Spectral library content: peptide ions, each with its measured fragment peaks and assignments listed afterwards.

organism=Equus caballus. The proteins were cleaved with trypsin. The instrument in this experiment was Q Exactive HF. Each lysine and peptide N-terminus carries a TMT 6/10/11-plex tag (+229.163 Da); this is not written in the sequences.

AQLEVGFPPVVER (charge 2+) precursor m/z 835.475
- 110.072:12
- 112.087:3 = imm. R-NH3
- 120.081:19 = imm. F
- 136.076:6
- 157.133:4
- 158.092:5 = y1-NH3
- 173.149:4
- 175.119:38 = y1
- 175.156:3
- 176.160:7
- 186.153:5
- 188.160:10
- 197.129:4 = PV internal
- 229.167:4
- 230.170:100 = whole tag
- 248.181:17
- 273.212:15 = a1
- 294.181:11 = PPV internal
- 301.207:25 = b1
- 301.243:4
- 331.218:3
- 343.254:4
- 359.213:5
- 365.238:5
- 376.275:23
- 393.249:7 = PPVV internal
- 401.271:7 = a2
- 403.229:4 = y3
- 414.243:4
- 429.266:27 = b2
- 473.328:5
- 514.355:8 = a3
- 522.292:5 = PPVVE internal
- 542.350:12 = b3
- 583.316:3
- 599.349:4 = y5
- 615.858:4
- 624.864:3
- 631.898:4
- 636.371:5
- 640.339:5
- 643.398:4 = a4
- 671.392:27 = b4
- 674.332:5
- 679.377:14 = y6-NH3
- 696.403:20 = y6
- 699.877:5
- 713.873:6
- 722.439:4
- 770.459:9 = b5
- 819.911:4
- 820.426:5
- 827.482:27 = b6
- 900.492:15 = y8
- 946.557:10 = a7
- 974.551:22 = b7
- 999.561:15 = y9
- 1128.605:9 = y10
- 1241.691:8 = y11
- 1242.695:9 = y11 iso1
- 1369.746:8 = y12
- 1440.782:7
- 1511.821:9
- 1512.823:24
Assignment confidence: 0.99

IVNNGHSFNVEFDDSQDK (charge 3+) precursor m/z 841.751
- 110.072:73 = imm. H
- 120.081:8 = imm. F
- 176.159:7
- 212.895:23
- 230.170:98 = whole tag
- 315.259:8 = a1
- 343.254:14 = b1
- 349.243:7
- 376.276:67 = y1
- 377.239:8
- 410.237:15
- 418.750:35
- 432.748:41 = b6²⁺
- 442.322:9 = b2
- 462.266:18
- 467.259:39 = b7-H2O²⁺
- 476.264:52 = b7²⁺
- 491.302:18 = y2
- 507.316:35
- 526.795:7
- 535.801:11
- 540.793:15 = b8-H2O²⁺
- 549.287:100
- 549.798:10 = b8²⁺
- 556.365:12 = b3
- 584.309:10
- 592.823:16
- 597.816:12 = b9-H2O²⁺
- 598.309:10 = b9-NH3²⁺
- 606.819:48 = b9²⁺
- 619.361:13 = y3
- 633.843:6
- 656.354:14 = b10²⁺
- 670.408:18 = b4
- 706.393:33 = y4
- 709.376:8
- 720.875:12 = b11²⁺
- 727.430:67 = b5
- 745.405:9
- 809.427:46
- 821.420:21 = y5
- 836.491:9 = a6
- 837.437:8
- 838.438:9
- 845.477:7
- 864.489:12 = b6
- 936.443:20 = y6
- 936.504:6
- 937.504:7
- 951.520:7 = b7
- 1083.516:35 = y7
- 1132.623:24
- 1133.627:50
- 1174.597:8
- 1175.597:15
- 1194.548:7 = y8-H2O
- 1212.555:28 = y8
- 1305.663:7
- 1311.620:8 = y9
- 1425.668:12 = y10
- 1523.781:12
- 1524.781:20
- 1526.796:13
- 1572.736:7 = y11
Assignment confidence: 0.99

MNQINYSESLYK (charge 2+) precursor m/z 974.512
- 136.076:6 = imm. Y
- 138.055:30
- 168.065:12
- 173.149:7
- 175.119:6
- 176.160:6
- 186.076:5
- 186.153:5
- 188.159:5
- 204.087:15
- 229.166:3
- 230.170:100 = whole tag
- 243.109:6 = NQ internal
- 248.181:4
- 274.092:6
- 288.203:7
- 302.087:6
- 333.215:16 = a1
- 361.210:26 = b1
- 376.275:47 = y1
- 446.776:4
- 447.258:5 = a2
- 473.329:5
- 475.253:24 = b2
- 492.280:10
- 539.339:34 = y2
- 575.317:23 = a3
- 603.312:54 = b3
- 605.349:5
- 652.422:12 = y3
- 688.401:12 = a4
- 716.396:25 = b4
- 739.454:21 = y4
- 802.445:3 = a5
- 830.438:27 = b5
- 868.497:10 = y5
- 891.534:5
- 955.529:19 = y6
- 958.569:3
- 965.508:11 = precursor-H2O²⁺
- 966.004:15 = precursor-NH3²⁺
- 993.503:13 = b6
- 1080.534:7 = b7
- 1118.593:10 = y7
- 1181.579:3 = a8
- 1209.577:10 = b8
- 1215.612:3 = y8-NH3
- 1232.636:19 = y8
- 1278.596:4 = b9-H2O
- 1279.592:4 = b9-NH3
- 1296.609:10 = b9
- 1345.720:7 = y9
- 1391.683:3 = b10-H2O
- 1392.680:4 = b10-H2O iso1
- 1409.692:6 = b10
- 1473.775:3 = y10
- 1572.757:5 = b11
- 1587.820:5 = y11
- 1718.865:3
- 1772.884:4
- 1773.877:5
- 1789.899:6
- 1790.902:16
- 1793.907:19
Assignment confidence: 0.99

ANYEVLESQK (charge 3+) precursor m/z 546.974
- 110.072:18
- 120.081:9
- 136.076:14 = imm. Y
- 173.150:2
- 175.119:8
- 176.159:3
- 181.061:3
- 185.165:5
- 188.160:3
- 199.071:3
- 212.960:2
- 212.969:17
- 215.139:6 = LE-CO internal
- 216.098:3 = SQ internal
- 229.167:3
- 230.170:52 = whole tag
- 243.133:6 = LE internal
- 243.666:3
- 244.158:5 = y2-NH3²⁺
- 248.181:11
- 252.671:3 = y2²⁺
- 273.212:3 = a1
- 278.668:2
- 287.673:3 = y3-NH3²⁺
- 288.203:3
- 301.207:7 = b1
- 343.255:4
- 345.668:3
- 365.238:2
- 367.229:3
- 376.276:58 = y1
- 415.250:22 = b2
- 438.262:3
- 440.749:2
- 447.312:5
- 450.314:2
- 487.308:16 = y2-NH3
- 489.361:2
- 490.251:2
- 504.335:18 = y2
- 505.316:8
- 524.353:2
- 524.855:2
- 550.319:9 = a3
- 555.333:3
- 573.356:2 = y3-H2O
- 578.314:33 = b3
- 590.363:3
- 591.366:43 = y3
- 615.366:2
- 642.374:3
- 676.676:3
- 679.360:14 = a4
- 690.329:2 = b4-NH3
- 702.398:10 = y4-H2O
- 706.352:4
- 707.356:100 = b4
- 720.409:22 = y4
- 740.904:2
- 778.430:10 = a5
- 805.428:5
- 806.425:48 = b5
- 833.494:6 = y5
- 919.508:5 = b6
Assignment confidence: 0.99